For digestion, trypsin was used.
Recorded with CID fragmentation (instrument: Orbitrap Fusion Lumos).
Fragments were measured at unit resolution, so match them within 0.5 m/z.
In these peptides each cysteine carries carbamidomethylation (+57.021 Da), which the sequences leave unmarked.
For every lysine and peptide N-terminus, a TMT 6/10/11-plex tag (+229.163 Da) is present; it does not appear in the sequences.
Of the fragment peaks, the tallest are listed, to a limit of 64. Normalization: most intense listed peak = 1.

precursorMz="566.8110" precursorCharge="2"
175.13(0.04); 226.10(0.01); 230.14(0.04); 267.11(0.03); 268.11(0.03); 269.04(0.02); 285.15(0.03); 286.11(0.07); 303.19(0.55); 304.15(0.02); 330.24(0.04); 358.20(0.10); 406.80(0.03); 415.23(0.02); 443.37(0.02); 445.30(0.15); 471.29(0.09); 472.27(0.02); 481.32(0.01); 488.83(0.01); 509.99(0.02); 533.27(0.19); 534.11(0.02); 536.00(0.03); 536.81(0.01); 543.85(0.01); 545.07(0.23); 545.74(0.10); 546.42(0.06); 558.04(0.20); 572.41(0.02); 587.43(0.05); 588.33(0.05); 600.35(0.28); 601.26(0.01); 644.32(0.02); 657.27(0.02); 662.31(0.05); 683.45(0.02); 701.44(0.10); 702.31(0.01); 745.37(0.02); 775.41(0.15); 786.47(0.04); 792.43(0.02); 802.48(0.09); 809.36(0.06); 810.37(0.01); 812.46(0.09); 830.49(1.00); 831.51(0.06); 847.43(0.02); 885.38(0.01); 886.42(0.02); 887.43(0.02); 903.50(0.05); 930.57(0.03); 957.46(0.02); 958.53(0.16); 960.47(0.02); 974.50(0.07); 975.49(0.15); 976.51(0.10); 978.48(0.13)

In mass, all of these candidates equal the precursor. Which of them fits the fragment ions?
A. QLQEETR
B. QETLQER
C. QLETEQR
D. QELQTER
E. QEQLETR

It's C: QLETEQR. A count of matched b and y ions gives 8 for A, 8 for B, 12 for C, 8 for D and 4 for E.

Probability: 0.90
Competing matches: QIETQER (confidence 0.10)
Fragment matches, taking the likeliest candidate: 175.13: y1; 303.19: y2; 533.27: y4; 267.11: y4++; 662.31: y5; 775.41: y6; 358.20: b1; 471.29: b2; 600.35: b3; 701.44: b4; 830.49: b5; 958.53: b6; 285.15: y2-H2O; 286.11: y2-NH3; 683.45: b4-H2O; 812.46: b5-H2O; 330.24: a1; 802.48: a5; 930.57: a6; 558.04: precursor-H2O++; 472.27: b2 13C; 534.11: y4 13C; 601.26: b3 13C; 702.31: b4 13C; 831.51: b5 13C